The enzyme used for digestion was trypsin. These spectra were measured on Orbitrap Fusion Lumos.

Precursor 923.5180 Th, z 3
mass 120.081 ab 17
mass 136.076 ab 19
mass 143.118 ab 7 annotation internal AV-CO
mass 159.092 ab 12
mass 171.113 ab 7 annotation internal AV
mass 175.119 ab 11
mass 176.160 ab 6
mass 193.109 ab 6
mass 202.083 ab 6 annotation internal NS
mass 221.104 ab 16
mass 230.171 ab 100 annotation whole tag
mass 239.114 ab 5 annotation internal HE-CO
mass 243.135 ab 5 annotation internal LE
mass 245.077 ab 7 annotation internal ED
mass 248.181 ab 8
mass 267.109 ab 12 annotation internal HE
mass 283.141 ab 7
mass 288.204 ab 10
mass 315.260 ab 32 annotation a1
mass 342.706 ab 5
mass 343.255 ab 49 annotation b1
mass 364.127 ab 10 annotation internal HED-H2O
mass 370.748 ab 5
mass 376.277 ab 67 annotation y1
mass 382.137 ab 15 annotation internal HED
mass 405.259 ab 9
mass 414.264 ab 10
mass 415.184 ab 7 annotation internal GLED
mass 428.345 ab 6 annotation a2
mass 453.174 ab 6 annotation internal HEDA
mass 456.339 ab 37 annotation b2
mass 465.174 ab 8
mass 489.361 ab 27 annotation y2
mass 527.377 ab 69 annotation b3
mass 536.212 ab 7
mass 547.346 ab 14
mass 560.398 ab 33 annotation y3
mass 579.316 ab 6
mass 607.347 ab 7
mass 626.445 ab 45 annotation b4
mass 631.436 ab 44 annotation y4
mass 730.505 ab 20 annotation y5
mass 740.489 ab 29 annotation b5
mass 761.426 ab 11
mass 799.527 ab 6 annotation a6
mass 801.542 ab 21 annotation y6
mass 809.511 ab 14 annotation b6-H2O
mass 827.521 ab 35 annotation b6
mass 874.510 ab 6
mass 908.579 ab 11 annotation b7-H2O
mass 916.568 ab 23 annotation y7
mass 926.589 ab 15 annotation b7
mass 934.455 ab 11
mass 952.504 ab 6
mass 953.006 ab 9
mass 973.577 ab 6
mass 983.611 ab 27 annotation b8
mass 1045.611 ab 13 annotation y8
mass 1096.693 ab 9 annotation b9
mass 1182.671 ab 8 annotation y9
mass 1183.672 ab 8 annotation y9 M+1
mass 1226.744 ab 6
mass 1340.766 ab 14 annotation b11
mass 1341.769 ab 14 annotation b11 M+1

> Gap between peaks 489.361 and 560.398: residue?
Gap 71.037: alanine (A), residue mass 71.037.

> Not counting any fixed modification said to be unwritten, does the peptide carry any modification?
Yes. What should be reported: a TMT 6/10/11-plex tag on the N-terminus, oxidation on M13 and a TMT 6/10/11-plex tag on K22.

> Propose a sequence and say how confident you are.
1) [TMT6plex]-ILAVNSVGLEDVM[Oxidation]HEDAVAALK[TMT6plex]: 0.99